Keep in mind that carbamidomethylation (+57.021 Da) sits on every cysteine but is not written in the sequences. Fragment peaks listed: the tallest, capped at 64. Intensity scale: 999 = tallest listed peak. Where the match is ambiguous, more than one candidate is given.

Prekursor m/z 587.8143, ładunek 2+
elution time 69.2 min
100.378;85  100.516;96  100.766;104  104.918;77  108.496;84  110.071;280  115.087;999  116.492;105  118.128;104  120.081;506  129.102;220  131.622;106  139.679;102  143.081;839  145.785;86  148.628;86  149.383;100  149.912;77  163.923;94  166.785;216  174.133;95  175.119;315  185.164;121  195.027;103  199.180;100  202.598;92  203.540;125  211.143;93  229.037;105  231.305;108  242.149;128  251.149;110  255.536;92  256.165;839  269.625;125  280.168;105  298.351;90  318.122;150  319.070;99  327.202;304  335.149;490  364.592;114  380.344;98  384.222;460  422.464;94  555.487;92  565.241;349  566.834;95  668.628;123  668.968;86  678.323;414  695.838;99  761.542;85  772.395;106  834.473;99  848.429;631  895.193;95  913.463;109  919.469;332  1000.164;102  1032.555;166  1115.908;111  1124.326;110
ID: (carb)-VLAGLLTECR
Confidence in the match: secure, 99%
Molecular formula: C49H87N15O16S
Theoretical neutral mass: 1173.6176 Da
Share of listed intensity explained: 53%
Backbone bonds with an ion: 8 of 9
Source protein: Tumor necrosis factor alpha-induced protein 8-like protein 2 (TNFAIP8L2, Q6P589)
Protein's organism: Homo sapiens
Precursor neutral mass: 1173.614 Da
Order not shown by the fragments: T7-E8
What each peak is:
y1: 175.12
y2: 335.15
y4: 565.24
y5: 678.32
y7: 848.43
y8: 919.47
y9: 1032.56
b1: 143.08
b2: 256.17
b3: 327.20
b4: 384.22
y2-NH3: 318.12
a1: 115.09
internal LAG: 242.15

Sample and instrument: Species of origin: Homo sapiens. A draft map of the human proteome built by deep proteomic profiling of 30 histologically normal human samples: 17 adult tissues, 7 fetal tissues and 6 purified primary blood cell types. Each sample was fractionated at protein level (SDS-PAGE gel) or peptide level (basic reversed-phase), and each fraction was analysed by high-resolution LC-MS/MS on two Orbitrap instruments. Conditions of this sample: clinical group: histologically normal; time: adult; material: monocytes; extract: basic reversed-phase peptide fractionation; method: basic reversed-phase fractionation, LTQ Orbitrap Velos; fraction: 02. The method of fragmentation was HCD.